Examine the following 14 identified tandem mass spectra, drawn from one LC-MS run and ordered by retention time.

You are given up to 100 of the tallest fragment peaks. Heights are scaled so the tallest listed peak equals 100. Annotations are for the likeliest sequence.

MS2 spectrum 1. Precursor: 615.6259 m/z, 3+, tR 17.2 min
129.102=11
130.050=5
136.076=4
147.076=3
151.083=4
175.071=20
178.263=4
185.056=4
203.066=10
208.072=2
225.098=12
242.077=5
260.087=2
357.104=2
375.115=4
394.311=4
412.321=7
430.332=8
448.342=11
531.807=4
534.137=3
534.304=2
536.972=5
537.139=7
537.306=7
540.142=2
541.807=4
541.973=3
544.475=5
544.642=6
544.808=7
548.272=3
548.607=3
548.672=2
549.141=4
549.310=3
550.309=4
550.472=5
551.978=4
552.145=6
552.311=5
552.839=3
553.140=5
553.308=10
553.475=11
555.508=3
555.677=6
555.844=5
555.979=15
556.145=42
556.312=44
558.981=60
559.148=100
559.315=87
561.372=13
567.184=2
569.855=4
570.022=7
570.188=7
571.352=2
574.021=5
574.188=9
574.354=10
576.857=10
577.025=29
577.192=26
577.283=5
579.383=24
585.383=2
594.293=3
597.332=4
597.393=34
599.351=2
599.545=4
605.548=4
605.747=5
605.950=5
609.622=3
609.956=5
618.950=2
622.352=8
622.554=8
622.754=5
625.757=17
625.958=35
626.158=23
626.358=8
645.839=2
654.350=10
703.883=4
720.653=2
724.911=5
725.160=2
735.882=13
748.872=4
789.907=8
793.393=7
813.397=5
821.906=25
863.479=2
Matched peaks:
ion	m/z
y1	147.076
y7	863.479
y9++	531.807
y10++	597.332
y11++	654.350
y12++	735.882
y13++	793.393
y14++	821.906
y14+++	548.272
y15+++	577.283
b2	203.066
b3	260.087
b4	375.115
y1-NH3	130.050
y11-CH4SO++	622.352
y11-NH3++	645.839
y12-CH4SO++	703.883
y14-CH4SO++	789.907
y14-NH3++	813.397
b2-H2O	185.056
b3-H2O	242.077
b4-H2O	357.104
a2	175.071
p-CH4SO+++	594.293
p-H2O+++	609.622
p-NH3+++	609.956
imm(Y)	136.076
y14+++ 13C	548.607
Peptide candidates:
1. DSGDYNMAKAKM[Oxidation]KNKQ, 0.90
Elemental formula: C75H125N23O27S2 | Monoisotopic mass: 1843.8557 Da

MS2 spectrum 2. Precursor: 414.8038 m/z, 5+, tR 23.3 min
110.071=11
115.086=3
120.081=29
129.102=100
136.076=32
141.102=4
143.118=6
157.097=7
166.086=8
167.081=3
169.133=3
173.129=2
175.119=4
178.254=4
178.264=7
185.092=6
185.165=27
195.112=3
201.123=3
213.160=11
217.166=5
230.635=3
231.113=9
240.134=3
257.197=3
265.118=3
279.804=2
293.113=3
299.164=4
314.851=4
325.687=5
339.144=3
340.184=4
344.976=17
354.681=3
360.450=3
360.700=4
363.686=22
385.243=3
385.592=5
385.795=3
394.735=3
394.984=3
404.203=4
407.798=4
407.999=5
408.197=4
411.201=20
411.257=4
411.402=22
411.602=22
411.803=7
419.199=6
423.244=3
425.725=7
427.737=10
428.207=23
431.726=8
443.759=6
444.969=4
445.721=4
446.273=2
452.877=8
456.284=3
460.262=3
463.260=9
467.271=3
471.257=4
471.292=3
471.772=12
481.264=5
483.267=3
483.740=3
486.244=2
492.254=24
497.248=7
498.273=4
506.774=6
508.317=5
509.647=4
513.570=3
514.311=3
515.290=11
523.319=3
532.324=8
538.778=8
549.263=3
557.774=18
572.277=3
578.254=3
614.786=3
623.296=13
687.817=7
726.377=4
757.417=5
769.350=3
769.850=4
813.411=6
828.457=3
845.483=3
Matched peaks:
ion	m/z
y3	460.262
y3++	230.635
y5++	363.686
y6++	428.207
y7++	492.254
y8++	557.774
y9++	623.296
y10++	687.817
y11++	769.350
y4-NH3	572.277
y5-H2O++	354.681
y6-H2O++	419.199
y7-NH3++	483.740
y8-NH3++	549.263
y9-NH3++	614.786
b6-H2O++	404.203
p-H2O^5	411.201
p-NH3^5	411.402
imm(H)	110.071
imm(F)	120.081
imm(Y)	136.076
p-NH3^5 13C	411.602
p-NH3^5 13C2	411.803
y11++ 13C	769.850
Peptide candidates:
1. EFKKYEMMKEHERRE, 0.99
Elemental formula: C89H140N26O27S2 | Monoisotopic mass: 2068.9823 Da

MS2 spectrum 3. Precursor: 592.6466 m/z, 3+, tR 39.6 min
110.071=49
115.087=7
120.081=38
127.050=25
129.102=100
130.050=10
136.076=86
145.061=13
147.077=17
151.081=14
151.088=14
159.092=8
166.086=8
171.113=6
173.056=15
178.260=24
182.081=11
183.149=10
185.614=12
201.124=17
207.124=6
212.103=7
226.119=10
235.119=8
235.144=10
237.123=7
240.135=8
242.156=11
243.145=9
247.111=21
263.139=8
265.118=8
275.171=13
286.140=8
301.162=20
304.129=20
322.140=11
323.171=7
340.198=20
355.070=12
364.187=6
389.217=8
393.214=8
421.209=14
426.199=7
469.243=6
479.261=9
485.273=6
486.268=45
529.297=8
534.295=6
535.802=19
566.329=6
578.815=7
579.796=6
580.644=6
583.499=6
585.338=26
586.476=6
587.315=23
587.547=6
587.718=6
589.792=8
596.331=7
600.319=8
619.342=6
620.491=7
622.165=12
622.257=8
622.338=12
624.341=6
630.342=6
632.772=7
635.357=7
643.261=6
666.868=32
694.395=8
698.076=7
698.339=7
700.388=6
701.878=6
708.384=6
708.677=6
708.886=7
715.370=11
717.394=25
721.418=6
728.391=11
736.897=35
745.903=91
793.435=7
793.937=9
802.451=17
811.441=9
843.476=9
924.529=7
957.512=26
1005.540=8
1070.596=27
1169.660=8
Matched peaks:
ion	m/z
y1	147.077
y2	275.171
y3	389.217
y4	486.268
y5	587.315
y6	715.370
y7	843.476
y8	957.512
y8++	479.261
y9	1070.596
y9++	535.802
y10	1169.660
y10++	585.338
y11++	666.868
y12++	717.394
y13++	745.903
y14++	802.451
b2	173.056
b3	286.140
y1-NH3	130.050
y4-NH3	469.243
y6-NH3	698.339
y12-H2O++	708.384
y12-NH3++	708.886
y13-H2O++	736.897
y14-H2O++	793.435
y14-NH3++	793.937
b5-H2O	426.199
a2	145.061
internal LG	171.113
internal PN	212.103
internal YV-CO	235.144
internal TY-CO	237.123
internal NK	243.145
internal YV	263.139
internal TY	265.118
internal GTY-H2O	304.129
internal GTY	322.140
internal PNK	340.198
internal TYV	364.187
internal GTYV	421.209
imm(Y)	136.076
Peptide candidates:
1. GDLGTYVINKQTPNKQ, 0.99
Elemental formula: C77H126N22O26 | Monoisotopic mass: 1774.9214 Da

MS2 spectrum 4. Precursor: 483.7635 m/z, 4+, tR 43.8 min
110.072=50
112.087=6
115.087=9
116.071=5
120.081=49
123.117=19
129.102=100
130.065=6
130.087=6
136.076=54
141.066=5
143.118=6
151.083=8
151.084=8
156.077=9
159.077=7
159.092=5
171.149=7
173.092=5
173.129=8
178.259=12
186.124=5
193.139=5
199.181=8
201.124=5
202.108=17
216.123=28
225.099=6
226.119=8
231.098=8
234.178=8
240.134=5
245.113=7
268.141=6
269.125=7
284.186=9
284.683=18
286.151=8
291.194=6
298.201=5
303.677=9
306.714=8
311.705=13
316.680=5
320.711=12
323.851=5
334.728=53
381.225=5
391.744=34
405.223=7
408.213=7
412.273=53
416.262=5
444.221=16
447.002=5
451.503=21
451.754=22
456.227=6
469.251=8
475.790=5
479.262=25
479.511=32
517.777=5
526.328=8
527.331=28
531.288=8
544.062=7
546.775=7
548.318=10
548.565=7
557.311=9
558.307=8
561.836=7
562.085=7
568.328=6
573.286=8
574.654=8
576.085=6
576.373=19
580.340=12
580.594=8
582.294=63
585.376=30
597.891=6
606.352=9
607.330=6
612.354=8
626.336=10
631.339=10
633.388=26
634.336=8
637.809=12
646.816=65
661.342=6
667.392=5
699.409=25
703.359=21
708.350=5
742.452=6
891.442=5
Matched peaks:
ion	m/z
y4	531.288
y8++	546.775
y9++	582.294
y10++	646.816
y11++	703.359
y14++++	451.503
b2	286.151
b4	527.331
b5++	320.711
b8+++	323.851
y9-H2O++	573.286
y10-H2O++	637.809
b2-H2O	268.141
b2-NH3	269.125
b3-H2O	381.225
b5-H2O++	311.705
p-H2O++++	479.262
p-NH3++++	479.511
imm(R-NH3)	112.087
imm(F)	120.081
y14++++ 13C	451.754
Peptide candidates:
1. ERIKLEAERFENLRE, 0.99
Elemental formula: C83H138N26O27 | Monoisotopic mass: 1931.0225 Da

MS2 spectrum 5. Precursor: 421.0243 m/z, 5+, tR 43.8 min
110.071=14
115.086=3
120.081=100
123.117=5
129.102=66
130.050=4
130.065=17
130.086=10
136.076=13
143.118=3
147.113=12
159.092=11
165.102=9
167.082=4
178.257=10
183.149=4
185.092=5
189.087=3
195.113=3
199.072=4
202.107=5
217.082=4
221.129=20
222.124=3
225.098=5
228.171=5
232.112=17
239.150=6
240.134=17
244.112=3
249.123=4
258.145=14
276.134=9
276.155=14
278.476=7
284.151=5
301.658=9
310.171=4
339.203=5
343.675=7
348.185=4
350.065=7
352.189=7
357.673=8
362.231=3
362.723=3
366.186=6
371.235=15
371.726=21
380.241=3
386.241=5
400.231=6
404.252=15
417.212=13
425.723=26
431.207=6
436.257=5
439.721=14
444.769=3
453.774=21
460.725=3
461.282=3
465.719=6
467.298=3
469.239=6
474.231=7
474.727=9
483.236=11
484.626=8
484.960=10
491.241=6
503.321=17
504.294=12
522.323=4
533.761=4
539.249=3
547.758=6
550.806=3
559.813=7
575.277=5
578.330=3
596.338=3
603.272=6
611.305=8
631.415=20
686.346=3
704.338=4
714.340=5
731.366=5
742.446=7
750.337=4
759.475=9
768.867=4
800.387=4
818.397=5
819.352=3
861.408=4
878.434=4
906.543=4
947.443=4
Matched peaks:
ion	m/z
y1	147.113
y2	276.155
y3	404.252
y4	503.321
y5	631.415
y6	759.475
y6++	380.241
y7	906.543
y7++	453.774
y8++	504.294
b5	731.366
b5++	366.186
b6	878.434
b6++	439.721
b7++	483.236
b8++	547.758
y1-H2O	129.102
y1-NH3	130.086
y2-H2O	258.145
y3-H2O	386.241
y6-NH3	742.446
y6-H2O++	371.235
y6-NH3++	371.726
y7-H2O++	444.769
y9-H2O++	559.813
b5-NH3	714.340
b5-NH3++	357.673
b6-NH3	861.408
b6-NH3++	431.207
b7-H2O++	474.231
b7-NH3++	474.727
b8-NH3++	539.249
internal SE-CO	189.087
internal SE-H2O	199.072
internal SE	217.082
internal TF-CO	221.129
internal KV	228.171
internal TF	249.123
internal FQ	276.134
internal MREW	603.272
imm(F)	120.081
imm(W)	159.092
Peptide candidates:
1. KMREWFSETFQKVKEK, 0.99
Elemental formula: C96H149N25O26S | Monoisotopic mass: 2100.0826 Da

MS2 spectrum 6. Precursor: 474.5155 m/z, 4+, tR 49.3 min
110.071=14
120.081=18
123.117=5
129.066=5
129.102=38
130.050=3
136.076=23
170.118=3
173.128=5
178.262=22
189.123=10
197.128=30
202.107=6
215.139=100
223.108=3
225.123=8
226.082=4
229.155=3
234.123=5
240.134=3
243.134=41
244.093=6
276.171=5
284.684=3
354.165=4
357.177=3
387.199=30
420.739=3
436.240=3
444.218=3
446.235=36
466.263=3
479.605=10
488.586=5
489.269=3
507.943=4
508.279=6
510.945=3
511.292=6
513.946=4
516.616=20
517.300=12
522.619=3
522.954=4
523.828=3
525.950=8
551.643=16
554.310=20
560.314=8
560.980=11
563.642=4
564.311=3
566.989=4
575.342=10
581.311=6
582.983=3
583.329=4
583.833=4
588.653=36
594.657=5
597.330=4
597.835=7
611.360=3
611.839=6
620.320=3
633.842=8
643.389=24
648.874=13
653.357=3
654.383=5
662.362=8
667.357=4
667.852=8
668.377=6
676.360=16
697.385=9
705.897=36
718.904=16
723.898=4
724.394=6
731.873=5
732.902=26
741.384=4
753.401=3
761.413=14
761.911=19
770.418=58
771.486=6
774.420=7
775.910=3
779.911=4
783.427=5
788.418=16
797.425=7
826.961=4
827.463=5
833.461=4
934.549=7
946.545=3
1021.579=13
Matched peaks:
ion	m/z
y2	189.123
y6	643.389
y7	771.486
y8	934.549
y9	1021.579
y9++	511.292
y10++	575.342
y11++	648.874
y12++	705.897
y13++	770.418
y13+++	513.946
y14++	826.961
y14+++	551.643
y15+++	594.657
b2	243.134
b12+++	489.269
b13++	797.425
y12-NH3++	697.385
y13-H2O++	761.413
y13-NH3++	761.911
b2-H2O	225.123
b12-H2O++	724.394
b13-H2O++	788.418
a2	215.139
internal EN-H2O	226.082
internal EN	244.093
internal FK	276.171
internal IEN	357.177
imm(F)	120.081
imm(Y)	136.076
y14++ 13C	827.463
Peptide candidates:
1. IEIENFKSYKGRQIIG, 0.99
Elemental formula: C86H139N23O25 | Monoisotopic mass: 1894.0312 Da

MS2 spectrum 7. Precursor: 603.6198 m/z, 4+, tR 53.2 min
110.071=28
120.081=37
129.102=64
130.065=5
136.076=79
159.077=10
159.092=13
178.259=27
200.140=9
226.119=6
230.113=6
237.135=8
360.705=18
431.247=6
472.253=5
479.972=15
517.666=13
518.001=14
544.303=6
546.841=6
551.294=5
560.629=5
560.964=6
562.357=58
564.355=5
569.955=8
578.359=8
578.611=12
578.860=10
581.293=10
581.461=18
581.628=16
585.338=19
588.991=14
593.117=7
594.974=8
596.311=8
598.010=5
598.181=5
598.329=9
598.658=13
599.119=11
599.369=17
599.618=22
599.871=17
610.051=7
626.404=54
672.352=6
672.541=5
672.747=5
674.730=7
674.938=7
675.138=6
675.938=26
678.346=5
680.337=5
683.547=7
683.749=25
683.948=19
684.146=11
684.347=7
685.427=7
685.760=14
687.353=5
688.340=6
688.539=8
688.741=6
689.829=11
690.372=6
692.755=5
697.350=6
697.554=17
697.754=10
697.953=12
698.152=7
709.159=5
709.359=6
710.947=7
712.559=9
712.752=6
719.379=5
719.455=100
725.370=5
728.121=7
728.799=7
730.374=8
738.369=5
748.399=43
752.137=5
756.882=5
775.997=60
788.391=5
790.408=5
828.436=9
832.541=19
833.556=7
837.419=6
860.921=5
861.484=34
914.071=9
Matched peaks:
ion	m/z
y10++	562.357
y11++	626.404
y12++	675.938
y13++	719.455
y13+++	479.972
y14++	775.997
y14+++	517.666
y15++	832.541
y16++	914.071
y18+++	685.427
y19+++	728.121
y21++++	578.359
b2	159.077
b3	230.113
b5	472.253
b6	585.338
b7	748.399
b8	861.484
b8++	431.247
y13-NH3++	710.947
p-H2O++++	599.119
p-NH3++++	599.369
internal AK	200.140
imm(Y)	136.076
y14+++ 13C	518.001
y21++++ 13C	578.611
y21++++ 13C2	578.860
p-NH3++++ 13C	599.618
p-NH3++++ 13C2	599.871
y18+++ 13C	685.760
Peptide candidates:
1. TGAKNLYIISVKGIKGRLNRLP, 0.99
Elemental formula: C109H191N33O28 | Monoisotopic mass: 2410.4536 Da

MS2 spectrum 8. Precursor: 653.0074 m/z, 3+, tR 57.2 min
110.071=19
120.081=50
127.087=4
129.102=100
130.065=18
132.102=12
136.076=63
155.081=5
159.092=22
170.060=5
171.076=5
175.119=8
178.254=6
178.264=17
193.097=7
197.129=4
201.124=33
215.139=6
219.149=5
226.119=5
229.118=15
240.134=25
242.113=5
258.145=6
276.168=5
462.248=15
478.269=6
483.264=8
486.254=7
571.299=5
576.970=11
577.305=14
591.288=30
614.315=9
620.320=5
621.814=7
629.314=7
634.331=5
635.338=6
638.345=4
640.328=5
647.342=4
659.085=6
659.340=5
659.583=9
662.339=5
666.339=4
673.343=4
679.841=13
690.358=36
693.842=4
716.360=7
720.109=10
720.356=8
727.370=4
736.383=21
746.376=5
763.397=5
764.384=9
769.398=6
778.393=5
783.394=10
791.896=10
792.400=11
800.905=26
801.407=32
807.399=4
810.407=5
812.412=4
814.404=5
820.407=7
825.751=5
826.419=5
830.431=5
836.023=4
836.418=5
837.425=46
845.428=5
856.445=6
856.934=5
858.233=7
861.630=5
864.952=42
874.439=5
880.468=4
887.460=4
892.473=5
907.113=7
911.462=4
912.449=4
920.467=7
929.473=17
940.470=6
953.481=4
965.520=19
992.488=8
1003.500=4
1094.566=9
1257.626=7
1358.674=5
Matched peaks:
ion	m/z
y1	175.119
y2	276.168
y3	462.248
y4	591.288
y5	690.358
y6	837.425
y7	965.520
y7++	483.264
y8	1094.566
y9	1257.626
y9++	629.314
y10	1358.674
y10++	679.841
y11++	736.383
y12++	800.905
y13++	864.952
y13+++	576.970
y14++	929.473
b2	229.118
b4	486.254
b8	992.488
b10++	634.331
y6-NH3	820.407
y11-H2O++	727.370
y12-H2O++	791.896
y13-NH3++	856.445
y14-H2O++	920.467
a2	201.124
internal LT-H2O	197.129
internal LT	215.139
internal EK-H2O	240.134
internal EK	258.145
imm(F)	120.081
imm(Y)	136.076
imm(W)	159.092
y13+++ 13C	577.305
y12-H2O++ 13C	792.400
y12++ 13C	801.407
Peptide candidates:
1. VEKELTYEKFVEWTR, 0.99
Elemental formula: C91H137N21O27 | Monoisotopic mass: 1955.9993 Da

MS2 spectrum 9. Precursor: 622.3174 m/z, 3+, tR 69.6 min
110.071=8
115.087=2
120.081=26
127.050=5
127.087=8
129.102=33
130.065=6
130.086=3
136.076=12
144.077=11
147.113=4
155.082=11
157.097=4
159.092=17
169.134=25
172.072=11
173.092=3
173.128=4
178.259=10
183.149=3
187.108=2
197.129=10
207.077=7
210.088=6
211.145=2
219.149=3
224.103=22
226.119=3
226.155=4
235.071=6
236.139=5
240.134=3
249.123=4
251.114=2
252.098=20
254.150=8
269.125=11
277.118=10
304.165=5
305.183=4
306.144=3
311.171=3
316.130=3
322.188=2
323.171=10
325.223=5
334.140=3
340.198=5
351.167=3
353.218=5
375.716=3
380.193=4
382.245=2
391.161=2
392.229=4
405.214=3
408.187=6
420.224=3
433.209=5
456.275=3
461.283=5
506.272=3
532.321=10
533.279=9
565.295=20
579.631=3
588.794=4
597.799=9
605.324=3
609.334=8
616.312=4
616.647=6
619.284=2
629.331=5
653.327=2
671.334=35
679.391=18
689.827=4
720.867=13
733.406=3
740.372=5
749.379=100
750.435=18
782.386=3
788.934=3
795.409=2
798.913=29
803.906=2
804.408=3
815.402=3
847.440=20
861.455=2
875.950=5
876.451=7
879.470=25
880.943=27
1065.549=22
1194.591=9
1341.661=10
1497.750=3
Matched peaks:
ion	m/z
y1	147.113
y3	305.183
y4	461.283
y5	532.321
y6	679.391
y6++	340.198
y7++	375.716
y8	879.470
y9	1065.549
y9++	533.279
y10	1194.591
y10++	597.799
y11	1341.661
y11++	671.334
y12++	720.867
y13	1497.750
y13++	749.379
y14++	798.913
y15++	847.440
y15+++	565.295
y16++	875.950
b2	172.072
b3	269.125
y1-H2O	129.102
y1-NH3	130.086
y7-NH3	733.406
y8-H2O	861.455
y10-H2O++	588.794
y13-H2O++	740.372
b3-H2O	251.114
b3-NH3	252.098
b4-NH3	351.167
b5-NH3	408.187
b6-H2O	506.272
b8-H2O	782.386
a2	144.077
p-H2O+++	616.312
p-NH3+++	616.647
internal GP-CO	127.087
internal GP	155.082
internal VG	157.097
internal PV-CO	169.134
internal PV	197.129
internal FE-CO	249.123
internal GPV	254.150
internal FE	277.118
internal GVF	304.165
internal GPVG	311.171
internal EW	316.130
internal PVGV	353.218
internal GVFE	433.209
internal PVGVFE	629.331
imm(F)	120.081
imm(W)	159.092
y16++ 13C	876.451
Peptide candidates:
1. NGPVGVFEWEAFARGTK, 0.99
Elemental formula: C86H125N23O24 | Monoisotopic mass: 1863.9268 Da

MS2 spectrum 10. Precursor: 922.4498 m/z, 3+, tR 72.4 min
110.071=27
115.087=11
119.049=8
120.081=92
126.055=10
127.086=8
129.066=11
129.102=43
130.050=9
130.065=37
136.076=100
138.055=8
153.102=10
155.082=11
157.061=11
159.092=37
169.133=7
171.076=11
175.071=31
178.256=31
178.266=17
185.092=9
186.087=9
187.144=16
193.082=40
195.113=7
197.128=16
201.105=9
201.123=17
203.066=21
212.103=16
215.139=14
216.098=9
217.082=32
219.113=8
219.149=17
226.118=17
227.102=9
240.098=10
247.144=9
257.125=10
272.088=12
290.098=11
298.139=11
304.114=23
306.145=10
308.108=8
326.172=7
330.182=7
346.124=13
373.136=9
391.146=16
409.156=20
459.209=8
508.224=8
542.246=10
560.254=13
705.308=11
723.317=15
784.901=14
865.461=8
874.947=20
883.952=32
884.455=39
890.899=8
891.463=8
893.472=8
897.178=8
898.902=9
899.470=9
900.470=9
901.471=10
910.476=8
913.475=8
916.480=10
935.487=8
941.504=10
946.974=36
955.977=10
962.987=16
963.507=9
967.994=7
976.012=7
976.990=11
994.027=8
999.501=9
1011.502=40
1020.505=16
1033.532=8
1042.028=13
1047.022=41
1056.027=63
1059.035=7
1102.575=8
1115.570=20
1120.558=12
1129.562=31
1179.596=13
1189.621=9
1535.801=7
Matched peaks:
ion	m/z
y2	193.082
y3	308.108
y4	409.156
y5	508.224
b2	215.139
b4	459.209
b5	560.254
b6	723.317
b13++	784.901
b15++	883.952
b16++	976.990
b17++	1020.505
b18++	1056.027
b19++	1129.562
y2-H2O	175.071
y3-H2O	290.098
y4-H2O	391.146
b2-H2O	197.128
b3-H2O	326.172
b5-H2O	542.246
b6-H2O	705.308
b15-H2O++	874.947
b16-H2O++	967.994
b17-H2O++	1011.502
b18-H2O++	1047.022
b19-H2O++	1120.558
a2	187.144
internal SP	185.092
internal VT	201.123
internal DS	203.066
internal DT	217.082
internal AF	219.113
internal FV-CO	219.149
internal FV	247.144
internal TDS	304.114
internal SAF	306.145
internal TED	346.124
imm(F)	120.081
imm(Y)	136.076
imm(W)	159.092
b15++ 13C	884.455
Peptide candidates:
1. LTEDTYKPRIYTSPTWSAFVTDSS, 0.99
Elemental formula: C125H185N29O42 | Monoisotopic mass: 2764.3232 Da

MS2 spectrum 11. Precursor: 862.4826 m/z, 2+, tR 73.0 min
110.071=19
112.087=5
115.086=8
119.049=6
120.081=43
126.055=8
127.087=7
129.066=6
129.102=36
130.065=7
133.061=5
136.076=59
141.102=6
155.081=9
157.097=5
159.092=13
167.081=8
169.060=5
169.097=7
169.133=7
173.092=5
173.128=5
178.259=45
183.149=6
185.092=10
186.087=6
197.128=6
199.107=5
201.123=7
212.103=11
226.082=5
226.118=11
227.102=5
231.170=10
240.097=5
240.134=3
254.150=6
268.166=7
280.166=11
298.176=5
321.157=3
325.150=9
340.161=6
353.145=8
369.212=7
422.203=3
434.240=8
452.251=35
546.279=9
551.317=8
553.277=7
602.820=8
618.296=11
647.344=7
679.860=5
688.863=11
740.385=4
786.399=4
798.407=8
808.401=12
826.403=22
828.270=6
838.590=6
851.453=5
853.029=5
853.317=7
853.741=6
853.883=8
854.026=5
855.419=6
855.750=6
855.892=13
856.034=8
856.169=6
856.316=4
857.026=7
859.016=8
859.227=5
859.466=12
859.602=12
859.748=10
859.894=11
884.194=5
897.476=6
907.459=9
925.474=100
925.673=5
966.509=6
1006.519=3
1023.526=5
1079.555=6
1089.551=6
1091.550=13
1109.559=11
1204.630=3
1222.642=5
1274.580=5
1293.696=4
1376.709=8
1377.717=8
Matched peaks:
ion	m/z
y2	231.170
b5	553.277
b8	826.403
b9	925.474
b11	1109.559
b12	1222.642
b13++	647.344
b8-H2O	808.401
b9-H2O	907.459
b11-H2O	1091.550
b11-H2O++	546.279
b12-H2O	1204.630
b12-H2O++	602.820
b14-H2O	1376.709
b14-H2O++	688.863
a8	798.407
a9	897.476
internal PSI-H2O	280.166
internal PSI	298.176
internal PSIA	369.212
imm(H)	110.071
b14-H2O 13C	1377.717
Peptide candidates:
1. SSIQHSSVVPSIATVVI, 0.90
Elemental formula: C76H130N20O25 | Monoisotopic mass: 1722.9516 Da

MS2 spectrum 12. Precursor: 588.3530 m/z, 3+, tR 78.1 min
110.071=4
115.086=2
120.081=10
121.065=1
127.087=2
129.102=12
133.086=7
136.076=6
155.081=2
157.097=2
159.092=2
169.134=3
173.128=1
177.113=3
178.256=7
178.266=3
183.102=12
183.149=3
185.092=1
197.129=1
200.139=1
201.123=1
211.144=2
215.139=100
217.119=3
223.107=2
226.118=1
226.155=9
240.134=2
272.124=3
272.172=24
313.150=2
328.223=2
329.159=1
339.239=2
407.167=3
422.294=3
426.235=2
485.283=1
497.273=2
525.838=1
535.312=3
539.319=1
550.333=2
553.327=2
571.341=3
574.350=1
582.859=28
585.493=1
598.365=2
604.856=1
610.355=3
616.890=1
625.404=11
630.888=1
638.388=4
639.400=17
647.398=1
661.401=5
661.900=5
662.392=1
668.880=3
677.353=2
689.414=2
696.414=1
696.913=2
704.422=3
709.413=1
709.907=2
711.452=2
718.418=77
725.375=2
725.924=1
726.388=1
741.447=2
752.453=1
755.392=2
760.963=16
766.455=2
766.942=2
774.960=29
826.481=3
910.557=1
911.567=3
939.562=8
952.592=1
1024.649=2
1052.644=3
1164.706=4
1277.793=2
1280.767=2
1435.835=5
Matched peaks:
ion	m/z
y2	215.139
y3	328.223
b2	157.097
b3	272.124
b5	497.273
b6	610.355
b7	725.375
b11++	604.856
b12++	661.401
b13	1435.835
b13++	718.418
b14++	774.960
y2-H2O	197.129
y6-H2O	638.388
b5-H2O++	240.134
b13-H2O++	709.413
b13-NH3++	709.907
b14-NH3++	766.455
a2	129.102
internal IP-CO	183.149
internal IP	211.144
internal PK	226.155
internal PKI	339.239
internal RTLN	485.283
b12++ 13C	661.900
Peptide candidates:
1. VGDPKIDLIRTLNIPV, 0.99
Elemental formula: C80H139N21O23 | Monoisotopic mass: 1762.0353 Da

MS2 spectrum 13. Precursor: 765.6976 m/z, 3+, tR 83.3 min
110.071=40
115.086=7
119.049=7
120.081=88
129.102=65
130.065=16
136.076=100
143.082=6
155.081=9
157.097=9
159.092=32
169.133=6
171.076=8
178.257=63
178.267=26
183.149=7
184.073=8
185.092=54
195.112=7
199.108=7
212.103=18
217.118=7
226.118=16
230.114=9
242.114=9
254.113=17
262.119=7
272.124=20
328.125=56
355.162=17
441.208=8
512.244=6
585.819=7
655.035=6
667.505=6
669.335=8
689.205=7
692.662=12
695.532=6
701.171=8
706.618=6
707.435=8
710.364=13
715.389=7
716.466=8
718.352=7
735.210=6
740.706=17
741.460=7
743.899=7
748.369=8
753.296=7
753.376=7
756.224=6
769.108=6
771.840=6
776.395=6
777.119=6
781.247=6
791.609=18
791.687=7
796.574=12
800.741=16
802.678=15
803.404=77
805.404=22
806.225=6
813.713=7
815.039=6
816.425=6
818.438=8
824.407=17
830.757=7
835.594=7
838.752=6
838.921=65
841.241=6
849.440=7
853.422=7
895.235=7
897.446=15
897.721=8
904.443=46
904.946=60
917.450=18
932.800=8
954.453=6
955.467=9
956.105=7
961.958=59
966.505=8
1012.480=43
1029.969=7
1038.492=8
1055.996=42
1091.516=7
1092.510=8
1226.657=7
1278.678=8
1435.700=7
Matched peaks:
ion	m/z
y3	328.125
y4	441.208
y5	512.244
y12	1435.700
y12++	718.352
y14++	803.404
y15++	838.921
y16++	904.443
y17++	961.958
y18++	1012.480
y19++	1055.996
y20++	1091.516
b2	185.092
b3	272.124
y4-H2O++	212.103
b3-H2O	254.113
b4-H2O	355.162
a2	157.097
imm(H)	110.071
imm(F)	120.081
y16++ 13C	904.946
Peptide candidates:
1. [Acetyl]-AASTDMAGLEESFRKFAIHGD, 0.99
Elemental formula: C99H151N27O34S | Monoisotopic mass: 2294.0637 Da

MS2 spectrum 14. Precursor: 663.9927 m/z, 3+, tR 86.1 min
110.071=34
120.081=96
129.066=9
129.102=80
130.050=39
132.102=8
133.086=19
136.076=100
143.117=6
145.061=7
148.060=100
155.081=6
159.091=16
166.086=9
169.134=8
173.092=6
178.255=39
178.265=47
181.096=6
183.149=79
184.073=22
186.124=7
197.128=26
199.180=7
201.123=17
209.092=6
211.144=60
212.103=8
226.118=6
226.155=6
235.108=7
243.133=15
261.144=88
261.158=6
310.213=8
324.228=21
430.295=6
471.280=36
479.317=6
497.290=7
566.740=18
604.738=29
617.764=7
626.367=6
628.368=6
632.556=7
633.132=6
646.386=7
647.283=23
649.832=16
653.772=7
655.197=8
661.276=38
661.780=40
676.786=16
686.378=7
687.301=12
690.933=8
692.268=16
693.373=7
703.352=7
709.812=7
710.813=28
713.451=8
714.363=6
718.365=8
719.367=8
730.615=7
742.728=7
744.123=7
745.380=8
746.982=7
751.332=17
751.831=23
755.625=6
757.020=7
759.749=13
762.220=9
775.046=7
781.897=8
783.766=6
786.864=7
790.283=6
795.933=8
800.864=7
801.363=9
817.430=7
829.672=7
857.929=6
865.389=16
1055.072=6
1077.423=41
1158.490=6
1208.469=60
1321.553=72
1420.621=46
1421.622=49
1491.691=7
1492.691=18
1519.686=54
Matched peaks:
ion	m/z
y1	148.060
y2	261.144
y4	471.280
b2	145.061
b9	1077.423
b10	1208.469
b10++	604.738
b11	1321.553
b11++	661.276
b12	1420.621
b12++	710.813
b13	1519.686
y1-H2O	130.050
y2-H2O	243.133
b3-H2O	184.073
b13-NH3++	751.831
a13	1491.691
internal VP-CO	169.134
internal PI-CO	183.149
internal VP	197.128
internal PI	211.144
internal VPI	310.213
internal PII	324.228
imm(Y)	136.076
b11++ 13C	661.780
b12 13C	1421.622
Peptide candidates:
1. SGGYYRYDDMLVVPIIE, 0.99
Elemental formula: C91H136N20O28S | Monoisotopic mass: 1988.9554 Da

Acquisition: Source species: Homo sapiens. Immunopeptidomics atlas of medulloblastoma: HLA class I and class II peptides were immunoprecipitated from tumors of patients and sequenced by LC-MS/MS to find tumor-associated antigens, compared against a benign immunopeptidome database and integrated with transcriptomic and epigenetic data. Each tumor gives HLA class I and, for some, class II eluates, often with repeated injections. Tissue lysed in CHAPS buffer; HLA-I (W6/32) and HLA-II (Tü39/L243) immunoaffinity purification, TFA elution, ultrafiltration; some ZipTip C18 desalted, others direct injection; label-free DDA on Orbitrap Fusion Lumos. The sample: material: brain tumor tissue; clinical group: medulloblastoma; extract: HLA class II immunoprecipitation (Tü39 and L243). Sample preparation did not include digestion with a protease. The instrument was Orbitrap Fusion Lumos, and the fragmentation method was HCD.